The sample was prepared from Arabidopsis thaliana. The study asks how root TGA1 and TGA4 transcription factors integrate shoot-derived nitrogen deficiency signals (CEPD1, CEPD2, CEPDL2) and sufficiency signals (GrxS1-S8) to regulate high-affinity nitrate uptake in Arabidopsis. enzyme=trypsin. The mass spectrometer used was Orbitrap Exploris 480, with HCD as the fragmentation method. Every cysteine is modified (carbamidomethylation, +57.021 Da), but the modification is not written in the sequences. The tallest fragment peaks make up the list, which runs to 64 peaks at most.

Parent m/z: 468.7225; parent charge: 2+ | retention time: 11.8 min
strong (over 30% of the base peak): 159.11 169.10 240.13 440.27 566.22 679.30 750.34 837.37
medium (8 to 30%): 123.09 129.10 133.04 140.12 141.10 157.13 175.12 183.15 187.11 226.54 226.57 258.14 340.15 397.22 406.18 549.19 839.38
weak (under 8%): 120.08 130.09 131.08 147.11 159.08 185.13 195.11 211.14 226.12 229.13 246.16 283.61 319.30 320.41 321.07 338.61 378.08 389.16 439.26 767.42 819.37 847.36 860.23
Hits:
* VSAICCAR, probability 99%
Formula: C36H65N13O12S2 | Backbone bonds with an ion: 7 of 7 | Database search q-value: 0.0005 | Organism: Arabidopsis thaliana | Precursor neutral mass: 935.430 Da
Ion assignments: 131.08 is internal-SA-CO, 133.04 is immonium C(cam), 157.13 is internal-AI-CO, 159.08 is internal-SA, 159.11 is a2, 169.10 is b2-H2O, 175.12 is y1, 185.13 is internal-AI, 187.11 is b2, 229.13 is y2-NH3, 240.13 is b3-H2O, 246.16 is y2, 258.14 is b3, 283.61 is y4^2, 321.07 is internal-CC, 340.15 is y5^2, 389.16 is y3-NH3, 406.18 is y3, 549.19 is y4-NH3, 566.22 is y4, 679.30 is y5, 750.34 is y6, 837.37 is y7